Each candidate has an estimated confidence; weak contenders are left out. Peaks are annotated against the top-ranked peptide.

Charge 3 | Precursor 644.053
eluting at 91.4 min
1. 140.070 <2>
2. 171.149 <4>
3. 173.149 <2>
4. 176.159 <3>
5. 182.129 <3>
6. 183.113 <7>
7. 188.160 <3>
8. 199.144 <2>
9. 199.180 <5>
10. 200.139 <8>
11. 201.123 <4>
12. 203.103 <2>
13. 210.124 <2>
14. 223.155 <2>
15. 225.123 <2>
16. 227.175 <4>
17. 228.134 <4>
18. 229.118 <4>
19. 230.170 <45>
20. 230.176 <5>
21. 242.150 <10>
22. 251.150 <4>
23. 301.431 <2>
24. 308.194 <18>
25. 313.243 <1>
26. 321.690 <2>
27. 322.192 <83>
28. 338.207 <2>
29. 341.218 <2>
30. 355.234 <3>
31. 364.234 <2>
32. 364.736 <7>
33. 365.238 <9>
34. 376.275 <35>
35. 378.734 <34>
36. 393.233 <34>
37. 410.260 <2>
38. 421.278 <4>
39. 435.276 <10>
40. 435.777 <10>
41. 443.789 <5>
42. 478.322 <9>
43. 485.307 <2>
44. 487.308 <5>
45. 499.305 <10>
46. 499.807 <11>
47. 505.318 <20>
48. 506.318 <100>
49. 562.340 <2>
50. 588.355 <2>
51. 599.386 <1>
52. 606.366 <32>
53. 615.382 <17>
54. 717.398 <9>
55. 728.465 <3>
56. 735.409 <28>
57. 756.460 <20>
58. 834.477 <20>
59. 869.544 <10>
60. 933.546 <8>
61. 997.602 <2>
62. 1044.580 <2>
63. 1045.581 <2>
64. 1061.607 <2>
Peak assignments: y_1 = 376.275; y_2 = 505.318; y_3 = 606.366; y_4 = 735.409; y_5 = 834.477; y_6 = 933.546; y_7 = 1061.607; b_1 = 393.233; b_2 = 506.318; b_3++ = 322.192; b_4 = 756.460; b_4++ = 378.734; b_5 = 869.544; b_5++ = 435.276; b_6 = 997.602; b_6++ = 499.305; y_2-H2O = 487.308; y_3-H2O = 588.355; y_4-H2O = 717.398; y_7-NH3 = 1044.580; a_1 = 365.238; a_2 = 478.322; a_3 = 615.382; a_4 = 728.465; int. VV-CO = 171.149; int. VV = 199.144; int. LL-CO = 199.180; int. QV-CO = 200.139; int. VE-CO = 201.123; int. LH-CO = 223.155; int. LL = 227.175; int. QV = 228.134; int. VE = 229.118; int. LQ = 242.150; int. LH = 251.150; int. LQV = 341.218; int. LLQ = 355.234; int. LHL = 364.234; whole tag = 230.170; b_5++ isotope = 435.777; b_6++ isotope = 499.807; y_7-NH3 isotope = 1045.581
Peptide call: (+229.16)-YLHLLQVVETEK(+229.16), 99%
Elemental formula: C84[13C]8H150N18[15N]2O24
Calculated monoisotopic mass: 1929.1341 Da
Species: Mus musculus
Observed mass: 1929.137 Da

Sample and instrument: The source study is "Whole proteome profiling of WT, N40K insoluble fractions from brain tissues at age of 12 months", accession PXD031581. Sample source (organism): Mus musculus. Sample details: run type: fraction series; material: hippocampus; time: 12 months of age; extract: RIPA-insoluble fraction (8 M urea, 2% SDS); tmt mix: wild type and N40K transgenic; fraction: 28. The peptides result from digestion with trypsin. Run on Q Exactive HF, fragmented with HCD.